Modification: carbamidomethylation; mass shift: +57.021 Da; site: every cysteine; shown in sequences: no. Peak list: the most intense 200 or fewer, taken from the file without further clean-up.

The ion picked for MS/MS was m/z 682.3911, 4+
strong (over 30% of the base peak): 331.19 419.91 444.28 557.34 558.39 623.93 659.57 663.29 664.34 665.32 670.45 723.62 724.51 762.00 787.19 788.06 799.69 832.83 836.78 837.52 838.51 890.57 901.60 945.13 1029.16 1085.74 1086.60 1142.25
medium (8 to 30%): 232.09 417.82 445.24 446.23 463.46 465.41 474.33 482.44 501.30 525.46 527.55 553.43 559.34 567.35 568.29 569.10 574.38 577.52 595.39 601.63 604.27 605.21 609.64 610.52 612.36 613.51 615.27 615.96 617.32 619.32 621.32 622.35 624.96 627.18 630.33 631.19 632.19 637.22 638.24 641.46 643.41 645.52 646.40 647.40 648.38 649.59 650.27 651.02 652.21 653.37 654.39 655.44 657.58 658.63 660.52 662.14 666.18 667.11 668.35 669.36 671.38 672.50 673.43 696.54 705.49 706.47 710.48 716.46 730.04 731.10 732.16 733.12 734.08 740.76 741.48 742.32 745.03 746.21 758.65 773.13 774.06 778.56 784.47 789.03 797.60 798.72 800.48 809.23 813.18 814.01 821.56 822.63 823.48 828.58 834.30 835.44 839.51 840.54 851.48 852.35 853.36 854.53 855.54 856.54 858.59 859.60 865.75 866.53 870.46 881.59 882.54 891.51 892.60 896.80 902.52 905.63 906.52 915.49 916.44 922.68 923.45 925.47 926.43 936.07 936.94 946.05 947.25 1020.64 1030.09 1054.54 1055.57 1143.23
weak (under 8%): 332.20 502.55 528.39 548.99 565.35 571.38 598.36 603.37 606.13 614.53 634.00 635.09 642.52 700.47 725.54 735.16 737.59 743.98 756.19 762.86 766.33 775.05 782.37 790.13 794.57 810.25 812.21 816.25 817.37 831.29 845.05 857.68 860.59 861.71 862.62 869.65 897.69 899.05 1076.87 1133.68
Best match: VVHGVLTQLGELAQQVESPALIIVGR
Certainty: 0.99
Modified residues: none
Calculated mass: 2725.5490 Da
Mass error: -5.0 ppm
Share of listed intensity explained: 29%
Bonds covered: 14 of 25
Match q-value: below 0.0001
Precursor neutral mass: 2725.535 Da
Annotation:
* 444.28 = y4
* 1085.74 = b21^2
* 557.34 = y5
* 1029.16 = b20^2
* 670.45 = y6
* 901.60 = b17^2
* 623.93 = b12^2
* 659.57 = b13^2
* 945.13 = b18^2
* 331.19 = y3
* 723.62 = b14^2
* 419.91 = y8^2
* 838.51 = y8
* 1142.25 = b22^2
* 836.78 = b16^2
* 890.57 = y17^2
* 741.48 = y7
* 445.24 = y4 isotope
* 705.49 = y13^2
* 671.38 = y6 isotope
* 1054.54 = y10
* 925.47 = y9
* 839.51 = y8 isotope
* 797.60 = y15^2
* 926.43 = y9 isotope
* 232.09 = y2
* 742.32 = y7 isotope
* 1055.57 = y10 isotope
* 1133.68 = b11

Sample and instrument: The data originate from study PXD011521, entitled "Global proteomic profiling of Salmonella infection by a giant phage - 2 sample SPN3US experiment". The protease here was trypsin. Note that the instrument was LTQ Orbitrap Velos. Fragment m/z values are accurate only to about 0.5.